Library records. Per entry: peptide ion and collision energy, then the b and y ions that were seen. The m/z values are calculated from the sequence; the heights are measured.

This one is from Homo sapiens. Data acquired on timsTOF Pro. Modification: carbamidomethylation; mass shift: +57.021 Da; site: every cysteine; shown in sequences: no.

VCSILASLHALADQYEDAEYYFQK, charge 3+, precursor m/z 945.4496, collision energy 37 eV
260.106	59	b2
347.138	38	b3
422.240	39	y3
460.222	32	b4
526.781	41	b10^2
573.307	45	b5
583.324	68	b11^2
585.303	100	y4
618.842	20	b12^2
644.344	73	b6
676.356	68	b13^2
678.293	77	y10^2
731.376	29	b7
740.385	27	b14^2
742.322	32	y11^2
748.366	21	y5
799.836	21	y12^2
821.917	44	b15^2
844.460	19	b8
877.409	9	y6
886.438	75	b16^2
943.951	79	b17^2
948.446	44	y7
979.470	10	b18^2
981.519	45	b9
995.945	22	y16^2
1043.991	47	b19^2
1052.556	20	b10
1063.473	70	y8
1096.003	25	y18^2
1125.523	34	b20^2
1131.521	66	y19^2
1165.640	13	b11
1188.063	50	y20^2
1192.516	43	y9
1236.677	9	b12
1244.605	39	y21^2
1280.589	20	b22^2
1288.121	45	y22^2
1344.618	19	b23^2
1355.579	9	y10

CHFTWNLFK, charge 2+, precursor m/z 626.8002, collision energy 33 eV
294.181	100	y2
298.097	83	b2
407.265	14	y3
445.165	24	b3
521.308	22	y4
546.213	6	b4
707.388	20	y5
732.292	44	b5
808.435	41	y6
846.335	22	b6
955.504	32	y7
959.419	8	b7
1106.488	6	b8

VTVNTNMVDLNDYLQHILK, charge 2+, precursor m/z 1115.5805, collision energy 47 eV
260.197	38	y2
373.281	60	y3
414.235	81	b4
510.340	74	y4
515.282	99	b5
629.325	93	b6
638.398	69	y5
751.482	65	y6
760.366	31	b7
859.434	82	b8
914.546	15	y7
974.461	16	b9
1029.573	16	y8
1087.545	100	b10
1143.616	63	y9
1371.727	37	y11
1470.795	41	y12
1479.678	46	b13
1592.762	16	b14

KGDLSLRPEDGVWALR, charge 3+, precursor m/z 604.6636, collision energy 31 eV
288.203	48	y2
501.267	33	b5
521.769	78	y9^2
545.319	52	y4
556.291	64	b10^2
656.362	92	y11^2
699.878	30	y12^2
701.409	71	y6
727.375	55	b13^2
756.420	55	y13^2
762.894	75	b14^2
813.934	83	y14^2
842.444	100	y15^2
1042.532	12	y9

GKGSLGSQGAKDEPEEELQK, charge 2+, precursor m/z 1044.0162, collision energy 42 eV
388.255	59	y3
587.315	100	b7
772.395	62	b9
872.436	38	y7
971.527	15	b11
1001.479	31	y8
1244.600	69	y10

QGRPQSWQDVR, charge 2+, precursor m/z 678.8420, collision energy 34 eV
274.187	100	y2
342.188	88	b3
389.214	49	y3
439.241	31	b4
517.273	67	y4
567.300	41	b5
790.384	15	y6
840.411	57	b7
918.443	14	y7
968.470	24	b8
1015.496	35	y8
1083.497	44	b9

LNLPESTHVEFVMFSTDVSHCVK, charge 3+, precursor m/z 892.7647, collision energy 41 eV
228.134	25	b2
341.218	41	b3
406.212	43	y3
543.271	31	y4
590.277	36	y10^2
630.303	17	y5
654.346	19	b6
729.371	15	y6
843.387	31	y14^2
844.398	19	y7
892.452	100	b8
892.921	43	y15^2
945.446	8	y8
961.450	71	y16^2
1023.996	17	b18^2
1032.478	27	y9
1120.012	28	y19^2
1168.538	22	y20^2
1179.546	9	y10
1282.101	16	y22^2
1310.587	19	y11

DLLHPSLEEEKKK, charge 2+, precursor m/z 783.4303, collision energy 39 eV
229.118	29	b2
275.208	65	y2
342.202	40	b3
479.261	100	b4
661.388	74	y5
903.515	31	y7
990.547	62	y8
1087.599	77	y9
1163.558	43	b10

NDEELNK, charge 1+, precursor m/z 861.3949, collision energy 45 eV
230.077	25	b2
261.156	46	y2
359.120	51	b3
374.240	15	y3
488.162	100	b4
503.282	34	y4
601.246	39	b5
632.325	26	y5
715.289	26	b6

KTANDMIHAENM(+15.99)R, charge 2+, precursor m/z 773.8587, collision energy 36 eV
415.230	17	b4
436.197	38	y3
530.257	34	b5
636.277	20	y5
661.297	38	b6
773.336	100	y6
774.381	19	b7
886.420	16	y7
982.477	38	b9
1017.460	24	y8
1132.487	34	y9

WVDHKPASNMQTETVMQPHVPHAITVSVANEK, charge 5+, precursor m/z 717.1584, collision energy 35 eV
276.155	12	y2
286.155	53	b2
390.198	56	y3
401.182	21	b3
417.716	100	b7^2
461.233	20	b8^2
461.235	28	y4
538.241	19	b4
560.304	38	y5
583.774	39	b10^2
584.820	50	y11^2
633.346	35	y12^2
647.336	10	y6
666.336	28	b5
698.327	40	b12^2
746.404	49	y7
751.410	50	y14^2
763.389	56	b6
799.936	52	y15^2
813.372	64	b14^2
847.452	19	y8
862.907	27	b15^2
863.965	37	y16^2
929.486	25	y17^2
960.536	41	y9
979.020	84	y18^2
1031.573	26	y10
1035.501	80	b9
1094.065	46	y20^2
1265.685	19	y12

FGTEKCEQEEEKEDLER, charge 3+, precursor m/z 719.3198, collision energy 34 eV
435.187	83	b4
490.711	38	b8^2
524.251	33	y8^2
532.273	38	y4
555.232	68	b9^2
563.282	90	b5
661.315	16	y5
789.410	96	y6
797.339	100	y12^2
852.356	61	b7
861.386	71	y13^2
918.453	20	y7
1004.942	58	y16^2
1109.457	64	b9
1367.542	14	b11

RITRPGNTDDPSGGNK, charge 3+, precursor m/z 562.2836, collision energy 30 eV
261.156	76	y2
371.240	17	b3
375.199	43	y4
462.231	35	y5
506.270	71	b9^2
559.283	91	y6
563.784	100	b10^2
655.826	41	b12^2
684.337	20	b13^2
712.847	48	b14^2
769.869	45	b15^2
896.506	8	b8